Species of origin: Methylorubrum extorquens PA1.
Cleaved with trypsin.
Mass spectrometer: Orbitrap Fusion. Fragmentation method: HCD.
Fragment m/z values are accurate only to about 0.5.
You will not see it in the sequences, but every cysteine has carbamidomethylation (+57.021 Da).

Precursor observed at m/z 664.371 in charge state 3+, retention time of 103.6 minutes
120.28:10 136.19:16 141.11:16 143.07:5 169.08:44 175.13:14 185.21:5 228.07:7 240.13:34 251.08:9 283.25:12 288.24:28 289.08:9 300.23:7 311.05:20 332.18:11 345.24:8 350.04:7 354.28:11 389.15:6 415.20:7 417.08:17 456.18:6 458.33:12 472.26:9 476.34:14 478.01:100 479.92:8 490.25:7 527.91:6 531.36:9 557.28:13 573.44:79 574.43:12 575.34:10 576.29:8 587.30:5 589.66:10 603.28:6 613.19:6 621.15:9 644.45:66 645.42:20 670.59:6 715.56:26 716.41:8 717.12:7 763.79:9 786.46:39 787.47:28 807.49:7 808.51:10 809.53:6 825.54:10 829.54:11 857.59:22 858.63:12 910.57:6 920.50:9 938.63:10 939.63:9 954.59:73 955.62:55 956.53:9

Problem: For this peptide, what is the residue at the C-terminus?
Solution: Arginine, R.

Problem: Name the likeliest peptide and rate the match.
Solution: YSVLSAFGLVPAAAAGVEIR (confident, 99%)

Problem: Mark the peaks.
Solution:
y1	175.13
y2	288.24
y5	573.44
y6	644.45
y7	715.56
y8	786.46
y9	857.59
y10	954.59
y10++	478.01
b2	251.08
b8	825.54
b9	938.63
b3-H2O	332.18
b8-H2O	807.49
b9-H2O	920.50
a9	910.57
y5 13C	574.43
y6 13C	645.42
y7 13C	716.41
y9 13C	858.63
y10 13C	955.62

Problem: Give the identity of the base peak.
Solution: The annotation at m/z 478.01 is y10++, which stands for the last 10 residues (PAAAAGVEIR), charge 2+.

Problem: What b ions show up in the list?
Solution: b2, b8 and b9.

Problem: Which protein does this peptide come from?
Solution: Transaldolase (tal, A0AAX3WE21), residues 571 to 590.

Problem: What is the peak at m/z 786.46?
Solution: The identity of the m/z 786.46 peak is y8: the last 8 residues (AAAGVEIR), charge 1+.